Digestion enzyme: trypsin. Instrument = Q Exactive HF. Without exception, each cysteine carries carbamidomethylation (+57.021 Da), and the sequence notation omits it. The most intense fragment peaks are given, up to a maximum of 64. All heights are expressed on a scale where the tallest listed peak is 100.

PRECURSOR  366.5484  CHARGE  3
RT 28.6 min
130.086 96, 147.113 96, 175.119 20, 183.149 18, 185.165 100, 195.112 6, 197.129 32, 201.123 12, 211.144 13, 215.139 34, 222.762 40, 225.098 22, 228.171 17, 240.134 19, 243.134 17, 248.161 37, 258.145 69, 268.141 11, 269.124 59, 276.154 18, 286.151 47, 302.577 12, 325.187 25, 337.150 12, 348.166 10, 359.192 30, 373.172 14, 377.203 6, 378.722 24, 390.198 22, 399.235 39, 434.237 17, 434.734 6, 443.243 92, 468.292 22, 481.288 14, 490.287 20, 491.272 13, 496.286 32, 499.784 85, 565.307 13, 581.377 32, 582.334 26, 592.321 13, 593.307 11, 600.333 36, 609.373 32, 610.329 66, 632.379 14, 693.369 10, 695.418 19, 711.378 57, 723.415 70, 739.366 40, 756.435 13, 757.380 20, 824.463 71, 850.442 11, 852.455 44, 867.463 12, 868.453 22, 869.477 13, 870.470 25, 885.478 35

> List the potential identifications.
VIERPLNEK - 99%

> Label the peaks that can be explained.
185.165 -> a2; 147.113 -> y1; 130.086 -> y1-17; 443.243 -> y7^2; 499.784 -> y8^2; 258.145 -> y2-18; 399.235 -> int(IER); 600.333 -> y5; 885.478 -> y7; 496.286 -> int(IERP); 325.187 -> int(PLN); 378.722 -> y6^2; 390.198 -> y3; 868.453 -> y7-17; 276.154 -> y2; 434.237 -> y7-18^2; 481.288 -> int(RPLN); 373.172 -> y3-17; 756.435 -> y6; 491.272 -> y8-17^2; 867.463 -> y7-18; 434.734 -> y7-17^2

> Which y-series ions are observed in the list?
y1, y2, y3, y5, y6, y7 and y8.

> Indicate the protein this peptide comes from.
Laforin (KK1_044828, A0A151QVA7), residues 454 to 462.